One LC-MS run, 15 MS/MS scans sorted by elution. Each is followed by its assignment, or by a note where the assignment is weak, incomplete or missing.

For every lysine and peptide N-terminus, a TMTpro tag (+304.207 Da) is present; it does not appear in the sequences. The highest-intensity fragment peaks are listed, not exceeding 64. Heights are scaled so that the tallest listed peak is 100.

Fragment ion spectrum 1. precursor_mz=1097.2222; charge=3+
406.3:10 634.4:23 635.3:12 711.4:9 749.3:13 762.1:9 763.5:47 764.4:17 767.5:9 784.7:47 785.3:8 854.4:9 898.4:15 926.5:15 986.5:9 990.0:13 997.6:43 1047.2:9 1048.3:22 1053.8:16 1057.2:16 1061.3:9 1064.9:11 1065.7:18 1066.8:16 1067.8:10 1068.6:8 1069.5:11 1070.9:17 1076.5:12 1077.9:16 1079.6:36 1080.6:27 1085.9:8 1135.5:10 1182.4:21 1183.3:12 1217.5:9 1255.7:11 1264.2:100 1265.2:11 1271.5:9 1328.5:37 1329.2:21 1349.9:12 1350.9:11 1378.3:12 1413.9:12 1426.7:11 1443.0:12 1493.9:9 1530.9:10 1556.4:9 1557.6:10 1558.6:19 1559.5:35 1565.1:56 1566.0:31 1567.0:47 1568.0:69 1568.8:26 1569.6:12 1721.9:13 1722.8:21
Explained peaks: 634.4 [y6], 749.3 [y7 +D], 1135.5 [y10 +EQE], 1568.0 [y11 +K], 784.7 [y11²⁺], 1077.9 [y16²⁺], 1264.2 [y19²⁺ +YPL], 1443.0 [y23²⁺], 406.3 [b1 +T], 763.5 [b5], 926.5 [b6 +Y], 1722.8 [b13], 1271.5 [b17²⁺], 1328.5 [b18²⁺ +D], 1378.3 [b19²⁺ +V], 1413.9 [b20²⁺ +A], 1558.6 [b23²⁺ +STT], 635.3 [y6 13C], 764.4 [b5 13C]
Best candidate: TGQGDYPLNN(+0.98)ELDKEQEDVASTTR
Estimated probability: 0.40
Alternative assignments: TGQGDYPLN(+0.98)NELDKEQEDVASTTR (0.25); TGQGDYPLNNELDKEQEDVASTTR selected as M+1 (0.20); TGQGDYPLNNELDKEQ(+0.98)EDVASTTR (0.05)
Observed mass: 3288.645 Da

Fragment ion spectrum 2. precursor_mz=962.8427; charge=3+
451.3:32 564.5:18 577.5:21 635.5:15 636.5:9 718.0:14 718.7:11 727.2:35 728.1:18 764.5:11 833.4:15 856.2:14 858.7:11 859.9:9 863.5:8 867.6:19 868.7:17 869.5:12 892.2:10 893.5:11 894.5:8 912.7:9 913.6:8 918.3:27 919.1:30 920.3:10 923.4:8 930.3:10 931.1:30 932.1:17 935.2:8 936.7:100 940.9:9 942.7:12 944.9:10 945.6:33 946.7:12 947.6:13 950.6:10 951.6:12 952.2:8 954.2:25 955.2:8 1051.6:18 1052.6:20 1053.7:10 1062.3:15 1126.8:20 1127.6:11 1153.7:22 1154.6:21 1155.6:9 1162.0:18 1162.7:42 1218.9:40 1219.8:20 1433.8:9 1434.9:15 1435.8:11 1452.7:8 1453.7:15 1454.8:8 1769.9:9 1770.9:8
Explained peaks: 451.3 [y1 +K], 564.5 [y2 +L], 635.5 [y3 +A], 764.5 [y4 +E], 1051.6 [y7 +SAE], 1433.8 [y11], 1052.6 [y18²⁺], 1453.7 [b11], 727.2 [b11²⁺], 833.4 [b13²⁺ +PD], 1062.3 [b18²⁺], 1126.8 [b19²⁺ +E], 1162.0 [b20²⁺ +A], 1218.9 [b21²⁺ +L], 950.6 [b6-H2O], 893.5 [y5 or b5-H2O], 1454.8 [b11 13C]
Best candidate: VHELQGN(+0.98)APSDPDAVSAEEALK
Estimated probability: 0.20
Alternative assignments: VHELQ(+0.98)GNAPSDPDAVSAEEALK (0.15); VHELQGNAPSDPDAVSAEEALK selected as M+1 (0.05)
Observed mass: 2885.506 Da

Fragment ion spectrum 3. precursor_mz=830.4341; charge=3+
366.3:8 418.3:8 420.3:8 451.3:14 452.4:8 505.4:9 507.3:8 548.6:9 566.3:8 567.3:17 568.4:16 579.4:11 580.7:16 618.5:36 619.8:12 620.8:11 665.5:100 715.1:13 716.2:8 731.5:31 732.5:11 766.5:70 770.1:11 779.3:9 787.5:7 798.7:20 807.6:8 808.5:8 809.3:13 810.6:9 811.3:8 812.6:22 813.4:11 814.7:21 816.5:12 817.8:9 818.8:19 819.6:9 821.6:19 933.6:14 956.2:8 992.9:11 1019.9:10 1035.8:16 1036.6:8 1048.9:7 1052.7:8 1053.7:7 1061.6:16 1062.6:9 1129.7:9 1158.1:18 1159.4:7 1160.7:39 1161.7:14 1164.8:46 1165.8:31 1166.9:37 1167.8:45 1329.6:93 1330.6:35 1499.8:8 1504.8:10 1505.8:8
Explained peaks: 451.3 [y3 +YLR], 579.4 [y4 +Q], 787.5 [y6 +AH], 1329.6 [y11], 665.5 [y11²⁺], 715.1 [y12²⁺ +V], 779.3 [y13²⁺ +Q], 992.9 [y17²⁺], 505.4 [b2 +SI], 618.5 [b3 +I], 731.5 [b4 +I], 366.3 [b4²⁺], 933.6 [b6 +SD], 1061.6 [b7 +Q], 1160.7 [b8 +V], 956.2 [b15²⁺], 1158.1 [b18²⁺ +QYL], 770.1 [y13-H2O²⁺], 732.5 [b4 13C], 1062.6 [b7 13C], 1161.7 [b8 13C], 1330.6 [y11 13C]
Best candidate: SIIISDQVPSDQDAHQYLR
Estimated probability: 0.99
Chemical formula: C102[13C]7H174N28[15N]2O36
Calculated mass: 2488.2883 Da
Error: -3.1 ppm
Share of listed intensity explained: 44%
Observed mass: 2488.280 Da

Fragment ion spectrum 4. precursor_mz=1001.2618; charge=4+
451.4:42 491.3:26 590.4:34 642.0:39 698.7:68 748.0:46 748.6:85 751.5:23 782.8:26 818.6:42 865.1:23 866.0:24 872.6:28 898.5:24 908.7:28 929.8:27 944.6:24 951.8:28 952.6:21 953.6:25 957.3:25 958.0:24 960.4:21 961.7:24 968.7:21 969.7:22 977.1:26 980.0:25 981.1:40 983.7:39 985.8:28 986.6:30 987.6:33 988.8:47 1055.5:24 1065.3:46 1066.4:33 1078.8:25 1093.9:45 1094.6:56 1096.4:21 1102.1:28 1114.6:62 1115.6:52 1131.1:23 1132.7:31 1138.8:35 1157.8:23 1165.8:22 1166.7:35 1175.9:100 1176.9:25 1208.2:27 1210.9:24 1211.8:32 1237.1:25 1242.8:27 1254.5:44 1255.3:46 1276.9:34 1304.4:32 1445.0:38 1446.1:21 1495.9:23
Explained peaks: 491.3 [y4], 751.5 [y6 +FI], 898.5 [y7 +F], 1242.8 [y10 +QSE], 865.1 [y16²⁺], 929.8 [y17²⁺ +E], 1065.3 [y20²⁺ +TGL], 1093.9 [y21²⁺ +G], 1210.9 [y23²⁺ +AY], 1254.5 [y24²⁺ +S], 590.4 [b3 +VGE], 872.6 [b6 +PGQ], 1211.8 [b10], 908.7 [b16²⁺], 987.6 [b18²⁺ +GT], 1165.8 [b22²⁺], 1495.9 [y13-H2O], 977.1 [y18-H2O²⁺], 1114.6 [y9 or b9]
Best candidate: VGEPGQAGNPALVSAYGTGLEGGTTGIQSEFFINTTR selected as M+1
Estimated probability: 0.80
Alternative assignments: VGEPGQAGN(+0.98)PALVSAYGTGLEGGTTGIQSEFFINTTR (0.05)
Observed mass: 4001.018 Da (M+1 peak)

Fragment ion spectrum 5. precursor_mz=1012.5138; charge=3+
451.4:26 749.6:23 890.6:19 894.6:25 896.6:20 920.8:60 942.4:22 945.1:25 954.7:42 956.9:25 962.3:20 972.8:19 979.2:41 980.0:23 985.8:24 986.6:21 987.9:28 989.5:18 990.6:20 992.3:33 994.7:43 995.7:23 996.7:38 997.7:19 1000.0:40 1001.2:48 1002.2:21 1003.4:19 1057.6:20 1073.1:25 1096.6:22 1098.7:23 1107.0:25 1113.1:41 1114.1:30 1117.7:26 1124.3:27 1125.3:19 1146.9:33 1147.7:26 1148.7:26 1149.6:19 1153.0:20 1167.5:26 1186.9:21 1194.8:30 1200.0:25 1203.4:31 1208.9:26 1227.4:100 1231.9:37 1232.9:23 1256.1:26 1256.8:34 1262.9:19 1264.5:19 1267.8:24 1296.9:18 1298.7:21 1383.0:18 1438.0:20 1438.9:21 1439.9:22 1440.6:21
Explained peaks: no assignments
Best candidate: none found
Observed mass: 3034.520 Da

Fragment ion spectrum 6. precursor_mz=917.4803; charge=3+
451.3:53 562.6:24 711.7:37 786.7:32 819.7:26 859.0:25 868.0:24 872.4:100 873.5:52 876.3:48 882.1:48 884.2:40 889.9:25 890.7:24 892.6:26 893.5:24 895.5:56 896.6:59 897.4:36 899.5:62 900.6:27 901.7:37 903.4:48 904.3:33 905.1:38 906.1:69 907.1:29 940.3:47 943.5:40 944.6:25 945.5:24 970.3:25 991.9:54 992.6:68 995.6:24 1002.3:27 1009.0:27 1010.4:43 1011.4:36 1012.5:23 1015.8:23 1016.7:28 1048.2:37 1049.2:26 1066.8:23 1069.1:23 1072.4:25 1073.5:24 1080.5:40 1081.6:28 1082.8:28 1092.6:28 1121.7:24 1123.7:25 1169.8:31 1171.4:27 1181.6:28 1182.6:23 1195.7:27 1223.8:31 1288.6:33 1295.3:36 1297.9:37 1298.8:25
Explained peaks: 872.4 [y8], 943.5 [y9 +A], 1080.5 [y10 +H], 1181.6 [y11 +T], 1223.8 [b8], 940.3 [b14²⁺], 1288.6 [b21²⁺], 1195.7 [b19²⁺ or a8], 873.5 [y8 13C], 944.6 [y9 13C], 1081.6 [y10 13C], 1182.6 [y11 13C]
Best candidate: VFTTQ(+0.98)ELVQAFTHAPATLEADR
Estimated probability: 0.50
Alternative assignments: VFTTQELVQ(+0.98)AFTHAPATLEADR (0.25)
The peaks do not settle the modification site.
Observed mass: 2749.419 Da

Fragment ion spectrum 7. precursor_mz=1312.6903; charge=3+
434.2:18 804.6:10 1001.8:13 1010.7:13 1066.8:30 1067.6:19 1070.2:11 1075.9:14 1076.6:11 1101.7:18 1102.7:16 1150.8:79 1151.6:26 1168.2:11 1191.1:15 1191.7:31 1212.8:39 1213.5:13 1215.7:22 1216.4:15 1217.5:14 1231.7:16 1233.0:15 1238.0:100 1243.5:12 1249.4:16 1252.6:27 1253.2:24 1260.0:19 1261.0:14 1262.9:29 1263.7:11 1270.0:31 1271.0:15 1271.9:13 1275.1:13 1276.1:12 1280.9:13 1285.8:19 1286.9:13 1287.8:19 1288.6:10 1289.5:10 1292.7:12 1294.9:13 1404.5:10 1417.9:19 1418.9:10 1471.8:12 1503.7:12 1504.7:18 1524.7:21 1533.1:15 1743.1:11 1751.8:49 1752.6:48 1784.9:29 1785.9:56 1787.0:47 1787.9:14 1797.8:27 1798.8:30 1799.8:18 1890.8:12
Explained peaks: 1001.8 [y8], 1504.7 [y13], 1785.9 [y16 +PAL], 1233.0 [y22²⁺], 1289.5 [y23²⁺ +L], 1404.5 [y26²⁺ +GTA], 1533.1 [y28²⁺ +QE], 1751.8 [y33²⁺], 1168.2 [y33³⁺], 434.2 [b1 +E], 804.6 [b13²⁺], 1075.9 [b18²⁺], 1260.0 [b22²⁺], 1066.8 [b18-H2O²⁺], 1150.8 [b20-H2O²⁺], 1787.0 [y16 13C]
Best candidate: EPPAGDQEGTALHLQTSLPALSEADTQELTQ(+0.98)ILR selected as M+1
Estimated probability: 0.40
Alternative assignments: EPPAGDQEGTALHLQTSLPALSEADTQ(+0.98)ELTQILR selected as M+1 (0.30); EPPAGDQEGTALHLQ(+0.98)TSLPALSEADTQELTQILR selected as M+1 (0.10); EPPAGDQEGTALHLQTSLPALSEADTQELTQILR selected as M+2 (0.05)
Deamidation and a 13C precursor both add about 1 Da.
Observed mass: 3935.049 Da (M+1 peak)

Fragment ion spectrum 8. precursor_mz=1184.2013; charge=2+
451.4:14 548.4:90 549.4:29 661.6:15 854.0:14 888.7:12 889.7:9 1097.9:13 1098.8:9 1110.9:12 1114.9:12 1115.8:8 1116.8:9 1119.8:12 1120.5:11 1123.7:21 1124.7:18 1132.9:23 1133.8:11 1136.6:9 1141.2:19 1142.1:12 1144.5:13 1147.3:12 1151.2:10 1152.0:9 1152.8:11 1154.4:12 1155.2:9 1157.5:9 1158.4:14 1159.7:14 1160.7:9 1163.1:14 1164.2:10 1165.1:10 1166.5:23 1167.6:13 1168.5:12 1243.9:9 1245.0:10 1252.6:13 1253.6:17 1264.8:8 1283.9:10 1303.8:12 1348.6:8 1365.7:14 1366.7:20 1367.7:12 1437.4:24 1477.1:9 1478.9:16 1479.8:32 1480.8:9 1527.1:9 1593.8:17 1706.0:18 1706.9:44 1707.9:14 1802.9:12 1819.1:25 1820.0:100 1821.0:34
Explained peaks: 451.4 [y1 +K], 548.4 [y2 +P], 661.6 [y3 +L], 888.7 [y5 +NL], 1114.9 [y7 +LL], 1243.9 [y8 +E], 1123.7 [b8], 1252.6 [b9 +E], 1365.7 [b10 +L], 1478.9 [b11 +L], 1706.0 [b13 +NL], 1819.1 [b14 or y13], 549.4 [y2 13C], 1115.8 [y7 13C], 1124.7 [b8 13C]
Best candidate: VGSFSQNVELLNLLPK selected as M+1
Estimated probability: 0.75
Alternative assignments: VGSFSQNVELLN(+0.98)LLPK (0.15); VGSFSQN(+0.98)VELLNLLPK (0.05)
Deamidation and a 13C precursor both add about 1 Da.
Observed mass: 2366.388 Da (M+1 peak)

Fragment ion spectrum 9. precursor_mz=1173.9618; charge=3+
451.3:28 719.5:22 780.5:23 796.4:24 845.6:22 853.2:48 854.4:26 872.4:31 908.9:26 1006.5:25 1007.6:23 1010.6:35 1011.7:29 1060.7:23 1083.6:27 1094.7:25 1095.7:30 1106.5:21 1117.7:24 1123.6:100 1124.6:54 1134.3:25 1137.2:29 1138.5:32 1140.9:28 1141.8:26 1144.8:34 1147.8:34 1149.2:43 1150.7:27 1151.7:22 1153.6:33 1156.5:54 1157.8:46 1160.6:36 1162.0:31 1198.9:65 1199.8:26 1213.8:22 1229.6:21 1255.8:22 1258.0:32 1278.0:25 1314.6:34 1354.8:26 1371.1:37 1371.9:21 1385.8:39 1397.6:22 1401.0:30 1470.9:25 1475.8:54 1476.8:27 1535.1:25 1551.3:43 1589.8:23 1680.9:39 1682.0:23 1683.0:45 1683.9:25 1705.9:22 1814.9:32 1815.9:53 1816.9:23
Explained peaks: 451.3 [y1 +K], 1094.7 [y7], 1354.8 [y9 +FL], 1814.9 [y13], 1150.7 [y18²⁺], 1198.9 [y19²⁺ +P], 1255.8 [y20²⁺ +I], 1401.0 [y23²⁺ +PGH], 1551.3 [y26²⁺ +GIE], 719.5 [b4], 1010.6 [b7 +PGH], 1123.6 [b8 +I], 1705.9 [b14], 853.2 [b14²⁺], 1083.6 [b18²⁺], 1213.8 [b20²⁺ +FL], 1385.8 [b23²⁺ +SQE], 1470.9 [b25²⁺ +GL], 1124.6 [b8 13C]
Best candidate: DGIEPGHIPGTVN(+0.98)IPFTDFLSQEGLEK
Estimated probability: 0.35
Alternative assignments: DGIEPGHIPGTVNIPFTDFLSQEGLEK selected as M+1 (0.10)
Deamidation and a 13C precursor both add about 1 Da.
Observed mass: 3518.864 Da

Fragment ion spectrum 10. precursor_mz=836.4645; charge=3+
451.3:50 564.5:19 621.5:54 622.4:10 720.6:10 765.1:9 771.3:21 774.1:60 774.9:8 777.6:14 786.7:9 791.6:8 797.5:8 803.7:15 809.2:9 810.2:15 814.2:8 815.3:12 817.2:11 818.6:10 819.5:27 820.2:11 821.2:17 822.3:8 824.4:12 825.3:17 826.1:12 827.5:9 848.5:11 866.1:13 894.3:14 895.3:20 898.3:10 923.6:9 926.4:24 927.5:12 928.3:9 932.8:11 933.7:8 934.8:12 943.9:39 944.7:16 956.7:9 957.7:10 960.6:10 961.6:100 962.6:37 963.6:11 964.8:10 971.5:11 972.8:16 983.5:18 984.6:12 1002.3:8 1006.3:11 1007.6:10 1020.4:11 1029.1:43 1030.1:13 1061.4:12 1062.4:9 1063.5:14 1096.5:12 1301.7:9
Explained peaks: 451.3 [y1 +K], 564.5 [y2 +L], 621.5 [y3 +G], 720.6 [y4 +V], 777.6 [y5 +G], 774.1 [y12²⁺], 848.5 [b5], 961.6 [b6 +L], 1301.7 [b9 +PGW], 866.1 [b13²⁺], 943.9 [b15²⁺ +GV], 972.8 [b16²⁺ +G], 1029.1 [b17²⁺ +L], 622.4 [y3 13C], 962.6 [b6 13C]
Best candidate: DVDLTLPGWGEWGGVGLK
Estimated probability: 0.98
Chemical formula: C104[13C]14H181N23[15N]4O32
Calculated mass: 2506.3717 Da
Error: -0.0 ppm
Share of listed intensity explained: 45%
Observed mass: 2506.372 Da

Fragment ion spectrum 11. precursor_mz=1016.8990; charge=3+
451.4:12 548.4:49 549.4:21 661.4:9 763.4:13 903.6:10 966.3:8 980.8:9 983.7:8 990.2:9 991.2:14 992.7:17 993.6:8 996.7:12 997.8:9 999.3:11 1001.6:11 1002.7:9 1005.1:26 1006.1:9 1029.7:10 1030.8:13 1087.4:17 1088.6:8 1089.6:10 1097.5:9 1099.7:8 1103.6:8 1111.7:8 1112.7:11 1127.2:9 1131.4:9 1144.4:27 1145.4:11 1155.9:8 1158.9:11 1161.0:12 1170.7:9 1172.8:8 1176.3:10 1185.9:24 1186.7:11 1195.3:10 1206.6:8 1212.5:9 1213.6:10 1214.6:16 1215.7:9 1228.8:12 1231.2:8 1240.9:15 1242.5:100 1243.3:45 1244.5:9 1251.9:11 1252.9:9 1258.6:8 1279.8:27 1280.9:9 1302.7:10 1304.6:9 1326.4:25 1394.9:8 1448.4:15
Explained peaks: 451.4 [y1 +K], 548.4 [y2 +P], 661.4 [y3 +L], 1089.6 [y7], 1161.0 [y8 +A], 1158.9 [y18²⁺], 1030.8 [b7], 980.8 [b15²⁺], 1144.4 [b18²⁺ +VDL], 1242.5 [b20-H2O²⁺], 549.4 [y2 13C]
Best candidate: N(+0.98)LEALALDLM(+15.99)EPEQAVDLTLPK
Estimated probability: 0.45
Alternative assignments: NLEALALDLM(+15.99)EPEQAVDLTLPK selected as M+1 (0.25)
Deamidation and a 13C precursor both add about 1 Da.
Observed mass: 3047.675 Da

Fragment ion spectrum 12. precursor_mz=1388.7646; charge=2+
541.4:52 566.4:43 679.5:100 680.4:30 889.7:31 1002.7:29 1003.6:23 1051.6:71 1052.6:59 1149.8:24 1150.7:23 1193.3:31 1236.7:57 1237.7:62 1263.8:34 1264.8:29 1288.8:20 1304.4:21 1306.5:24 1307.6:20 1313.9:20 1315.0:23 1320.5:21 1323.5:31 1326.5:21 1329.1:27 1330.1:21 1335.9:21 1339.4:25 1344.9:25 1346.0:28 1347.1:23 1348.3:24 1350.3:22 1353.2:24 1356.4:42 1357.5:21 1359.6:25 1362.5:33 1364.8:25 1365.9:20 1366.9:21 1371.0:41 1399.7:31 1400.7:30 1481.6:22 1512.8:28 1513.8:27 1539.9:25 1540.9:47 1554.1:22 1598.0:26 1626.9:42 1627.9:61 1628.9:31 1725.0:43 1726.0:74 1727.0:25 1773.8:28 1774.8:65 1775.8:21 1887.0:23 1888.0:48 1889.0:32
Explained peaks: 541.4 [y5], 1051.6 [y11], 1236.7 [y13 +GQ], 1399.7 [y14 +Y], 1512.8 [y15 +L], 1626.9 [y16 +N], 1773.8 [y17 +F], 1887.0 [y18 +L], 566.4 [b2 +NF], 679.5 [b3 +L], 889.7 [b5 +PI], 1002.7 [b6 +L], 1149.8 [b7 +F], 1263.8 [b8 +N], 1539.9 [b10 +LY], 1725.0 [b12 +GQ], 680.4 [b3 13C], 1003.6 [b6 13C], 1052.6 [y11 13C], 1264.8 [b8 13C], 1400.7 [y14 13C], 1513.8 [y15 13C]
Best candidate: NFLPILFNLYGQPVAAGDTPAPR selected as M+1
Estimated probability: 0.65
Alternative assignments: NFLPILFN(+0.98)LYGQPVAAGDTPAPR (0.25)
Deamidation and a 13C precursor both add about 1 Da.
Observed mass: 2775.515 Da (M+1 peak)

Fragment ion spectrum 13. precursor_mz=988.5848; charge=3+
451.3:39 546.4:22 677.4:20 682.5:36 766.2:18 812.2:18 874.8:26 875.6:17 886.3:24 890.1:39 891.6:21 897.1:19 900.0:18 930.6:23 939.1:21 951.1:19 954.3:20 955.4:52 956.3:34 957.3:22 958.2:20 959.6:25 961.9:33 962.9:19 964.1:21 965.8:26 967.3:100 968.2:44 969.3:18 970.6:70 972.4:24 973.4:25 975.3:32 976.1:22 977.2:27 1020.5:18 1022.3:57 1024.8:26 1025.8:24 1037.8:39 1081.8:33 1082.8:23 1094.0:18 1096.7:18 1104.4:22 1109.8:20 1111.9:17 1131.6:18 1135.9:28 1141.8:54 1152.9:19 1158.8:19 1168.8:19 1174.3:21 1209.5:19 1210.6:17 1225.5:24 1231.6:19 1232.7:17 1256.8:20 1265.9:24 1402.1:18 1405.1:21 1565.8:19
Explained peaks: 451.3 [y1 +K], 677.4 [y3 +LL], 812.2 [y9²⁺], 682.5 [b3 +FDD], 1096.7 [b7], 1209.5 [b8 +L], 1037.8 [b13²⁺], 546.4 [y2-H2O], 1402.1 [y7-NH3], 1210.6 [b8 13C]
Best candidate: FDDPGLM(+15.99)LMGFKPLVLLK selected as M+1
Estimated probability: 0.25
Alternative assignments: FDDP(+15.99)GLMLMGFKPLVLLK selected as M+1 (0.15)
The peaks do not settle the modification site.
Observed mass: 2962.733 Da (M+1 peak)

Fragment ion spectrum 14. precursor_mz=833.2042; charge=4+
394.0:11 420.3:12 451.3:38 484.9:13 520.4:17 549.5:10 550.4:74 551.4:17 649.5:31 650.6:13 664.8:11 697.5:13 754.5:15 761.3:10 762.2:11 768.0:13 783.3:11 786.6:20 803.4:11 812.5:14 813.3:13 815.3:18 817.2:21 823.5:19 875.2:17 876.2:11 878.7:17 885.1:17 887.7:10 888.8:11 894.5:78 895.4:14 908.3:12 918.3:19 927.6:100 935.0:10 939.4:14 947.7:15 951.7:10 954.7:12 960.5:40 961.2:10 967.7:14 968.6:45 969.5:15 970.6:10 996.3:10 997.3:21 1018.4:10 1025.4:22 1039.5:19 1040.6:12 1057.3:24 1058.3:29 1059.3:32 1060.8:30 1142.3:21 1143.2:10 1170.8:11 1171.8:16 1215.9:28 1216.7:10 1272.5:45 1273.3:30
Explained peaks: 451.3 [y1 +K], 550.4 [y2 +V], 649.5 [y3 +V], 786.6 [y4 +H], 394.0 [y4²⁺], 754.5 [y10²⁺], 968.6 [y13²⁺ +YQH], 1025.4 [y14²⁺ +L], 1039.5 [b7], 1060.8 [b16²⁺], 1142.3 [b17²⁺ +Y], 1215.9 [b18²⁺ +F], 1272.5 [b19²⁺ +L], 894.5 [b20³⁺ +H], 551.4 [y2 13C], 650.6 [y3 13C], 1040.6 [b7 13C]
Best candidate: AGNYEEALQLYQHAVQYFLHVVK selected as M+1
Estimated probability: 0.45
Alternative assignments: AGNYEEALQLYQ(+0.98)HAVQYFLHVVK (0.20); AGN(+0.98)YEEALQLYQHAVQYFLHVVK (0.10); AGNYEEALQLYQHAVQ(+0.98)YFLHVVK (0.05)
Observed mass: 3328.788 Da (M+1 peak)

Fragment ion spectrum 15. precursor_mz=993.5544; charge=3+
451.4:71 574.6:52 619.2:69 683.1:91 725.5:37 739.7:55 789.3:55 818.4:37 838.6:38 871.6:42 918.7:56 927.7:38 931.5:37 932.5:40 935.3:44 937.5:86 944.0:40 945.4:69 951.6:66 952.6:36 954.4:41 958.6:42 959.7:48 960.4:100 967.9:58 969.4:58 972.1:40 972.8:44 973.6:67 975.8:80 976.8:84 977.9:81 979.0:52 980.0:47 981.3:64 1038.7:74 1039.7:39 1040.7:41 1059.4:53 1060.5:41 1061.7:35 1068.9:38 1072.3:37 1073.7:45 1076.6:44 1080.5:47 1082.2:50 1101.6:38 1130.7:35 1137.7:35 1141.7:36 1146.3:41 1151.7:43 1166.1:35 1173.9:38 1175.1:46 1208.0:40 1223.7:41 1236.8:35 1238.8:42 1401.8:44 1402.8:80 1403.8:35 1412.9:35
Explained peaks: 725.5 [y6], 838.6 [y7 +L], 951.6 [y8 +L], 1038.7 [y9 +S], 1151.7 [y10 +L], 1238.8 [y11 +S], 1401.8 [y12 +Y], 871.6 [y16²⁺], 1080.5 [y20²⁺], 818.4 [b6], 931.5 [b7 +L], 739.7 [b13²⁺], 789.3 [b14²⁺ +V], 952.6 [y8 13C], 1039.7 [y9 13C]
Best candidate: GAAGEQLSFAAGLVYSLSLLQATLHR selected as M+1
Estimated probability: 0.90
Chemical formula: C128[13C]7H218N34[15N]2O39
Calculated mass: 2976.6357 Da
Share of listed intensity explained: 22%
Observed mass: 2977.641 Da (M+1 peak)

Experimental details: Source organism: Homo sapiens. The sample: strain: HEK293T; material: cultured cells; extract: AHA-labelled newly synthesized proteins, streptavidin enrichment. The digest was prepared with trypsin. Mass spectrometer Orbitrap Fusion Lumos, fragmentation CID. Expect fragment mass errors of up to 0.5 m/z.